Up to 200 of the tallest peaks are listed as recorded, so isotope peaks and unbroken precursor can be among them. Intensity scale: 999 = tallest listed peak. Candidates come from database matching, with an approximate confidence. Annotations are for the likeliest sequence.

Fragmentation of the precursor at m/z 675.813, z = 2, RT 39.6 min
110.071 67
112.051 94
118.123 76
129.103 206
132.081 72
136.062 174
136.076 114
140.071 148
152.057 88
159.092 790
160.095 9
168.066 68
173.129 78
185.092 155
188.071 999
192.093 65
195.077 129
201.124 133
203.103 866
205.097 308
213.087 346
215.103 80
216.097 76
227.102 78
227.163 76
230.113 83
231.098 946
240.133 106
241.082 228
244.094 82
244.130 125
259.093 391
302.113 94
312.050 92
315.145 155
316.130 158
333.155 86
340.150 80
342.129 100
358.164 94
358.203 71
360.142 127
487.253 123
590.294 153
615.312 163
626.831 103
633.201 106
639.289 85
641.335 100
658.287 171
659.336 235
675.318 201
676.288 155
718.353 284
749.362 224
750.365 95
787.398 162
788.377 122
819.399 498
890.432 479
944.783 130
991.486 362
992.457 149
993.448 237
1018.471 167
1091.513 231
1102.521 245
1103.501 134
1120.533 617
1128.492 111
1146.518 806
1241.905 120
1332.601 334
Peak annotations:
m/z 159.092: Imm-W
m/z 160.095: Imm-W isotope
m/z 203.103: a2
m/z 205.097: y1
m/z 213.087: b2-H2O
m/z 230.113: TQ internal
m/z 231.098: b2
m/z 241.082: EE-H2O internal
m/z 259.093: EE internal
m/z 315.145: y2-H2O
m/z 316.130: y2-NH3
m/z 333.155: y2
m/z 342.129: b3-H2O
m/z 360.142: b3
m/z 487.253: TQKE internal
m/z 590.294: y4
m/z 718.353: y5
m/z 819.399: y6
m/z 890.432: y7
m/z 991.486: y8
m/z 1018.471: b9
m/z 1102.521: y9-H2O
m/z 1103.501: y9-NH3
m/z 1120.533: y9
Likeliest peptide: TEETATQKEQW, firm
Modifications: none
Calculated mass: 1349.6099 Da
Explained intensity: 50%
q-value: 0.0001
From protein: CD44 antigen (CD44, P16070)
Protein positions: 393-403
Precursor neutral mass: 1349.611 Da
Residues whose order the peaks leave open: T1-E2, K8-E9

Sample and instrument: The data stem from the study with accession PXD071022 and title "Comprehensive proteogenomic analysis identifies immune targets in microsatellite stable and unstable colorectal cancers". The specimen is from Homo sapiens. Conditions of this sample: material: primary tumor tissue (sigmoid colon); clinical group: colon adenocarcinoma; extract: HLA class I peptides (W6/32 immunoprecipitation). The peptides went into the measurement without being digested by a protease. The instrument used was Orbitrap Ascend.